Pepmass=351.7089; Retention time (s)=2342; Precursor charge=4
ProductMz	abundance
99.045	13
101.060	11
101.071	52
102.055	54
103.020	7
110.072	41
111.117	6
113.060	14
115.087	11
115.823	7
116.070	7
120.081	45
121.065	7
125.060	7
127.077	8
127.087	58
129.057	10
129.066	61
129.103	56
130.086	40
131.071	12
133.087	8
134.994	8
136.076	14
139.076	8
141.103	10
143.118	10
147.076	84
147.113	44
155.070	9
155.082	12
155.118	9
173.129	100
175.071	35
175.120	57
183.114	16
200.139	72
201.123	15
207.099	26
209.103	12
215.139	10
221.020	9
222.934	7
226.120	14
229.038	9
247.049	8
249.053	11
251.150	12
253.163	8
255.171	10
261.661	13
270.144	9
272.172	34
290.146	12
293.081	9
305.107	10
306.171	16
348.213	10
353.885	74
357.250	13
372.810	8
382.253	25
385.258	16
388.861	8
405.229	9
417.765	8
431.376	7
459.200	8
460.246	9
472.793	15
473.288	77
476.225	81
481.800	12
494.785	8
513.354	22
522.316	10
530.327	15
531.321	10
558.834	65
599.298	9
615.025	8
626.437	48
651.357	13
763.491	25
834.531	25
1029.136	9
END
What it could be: {"SSLGPQAHLRPLK": "99%"}
Modifications: none
Chemical formula: C62H106N20O17
Calculated mass: 1402.8045 Da
Protein match: T-box transcription factor TBX3 (TBX3, O15119)
Position in protein: 79-91
Species: Homo sapiens
Measured neutral mass: 1402.806 Da
Order not shown by the fragments: P11-L12
Peak labels:
  101.07 imm. Q
  110.07 imm. H
  129.10 y1-H2O
  130.09 y1-NH3
  147.08 a2
  147.11 y1
  175.07 b2
  255.17 y6(3+)
  270.14 b3-H2O
  353.89 y9(3+)
  357.25 y3
  382.25 y6(2+)
  417.77 y7(2+)
  473.29 y8-NH3(2+)
  481.80 y8(2+)
  513.35 y4
  530.33 y9(2+)
  558.83 y10(2+)
  626.44 y5
  763.49 y6
  834.53 y7

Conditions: Sample from Homo sapiens. Conditions of this sample: strain: COLO320. Fragmentation was done with HCD.